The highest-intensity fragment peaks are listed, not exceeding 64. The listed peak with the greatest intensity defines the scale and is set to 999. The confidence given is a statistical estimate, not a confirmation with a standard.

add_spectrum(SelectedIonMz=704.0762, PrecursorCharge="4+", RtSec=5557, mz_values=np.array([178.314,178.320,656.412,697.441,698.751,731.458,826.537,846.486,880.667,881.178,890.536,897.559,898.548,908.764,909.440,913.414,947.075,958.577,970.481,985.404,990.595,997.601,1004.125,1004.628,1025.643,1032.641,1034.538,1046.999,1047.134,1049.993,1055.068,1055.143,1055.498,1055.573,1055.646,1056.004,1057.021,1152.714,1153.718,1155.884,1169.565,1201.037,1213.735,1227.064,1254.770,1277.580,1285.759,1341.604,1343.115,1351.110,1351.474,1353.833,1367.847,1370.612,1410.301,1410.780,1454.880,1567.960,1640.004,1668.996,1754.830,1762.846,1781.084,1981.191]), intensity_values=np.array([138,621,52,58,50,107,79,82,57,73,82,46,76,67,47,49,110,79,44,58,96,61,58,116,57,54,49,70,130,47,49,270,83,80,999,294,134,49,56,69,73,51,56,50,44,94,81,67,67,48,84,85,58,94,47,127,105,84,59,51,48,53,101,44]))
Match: WGTKIKDAMIC[Carbamidomethyl]AGASGVSSC[Carbamidomethyl]MGDSGGPL - 60%; or none of these - 40%
What each peak is:
m/z 731.458: c6
m/z 846.486: c7
m/z 1201.037: c23++
m/z 1227.064: z25++
m/z 1277.580: z26++
m/z 1341.604: b27++

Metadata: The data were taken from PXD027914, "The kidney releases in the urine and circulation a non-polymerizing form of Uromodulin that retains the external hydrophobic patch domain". Species: Homo sapiens. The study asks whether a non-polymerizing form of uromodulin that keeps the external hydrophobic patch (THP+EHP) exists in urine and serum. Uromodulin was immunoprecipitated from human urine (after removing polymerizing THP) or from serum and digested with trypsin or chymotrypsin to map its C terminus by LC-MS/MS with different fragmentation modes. Conditions of this sample: method: Orbitrap Fusion Lumos, chymotrypsin digest, EThcD. The protein sample was treated with chymotrypsin for digestion. Which fragmentation method? EThcD.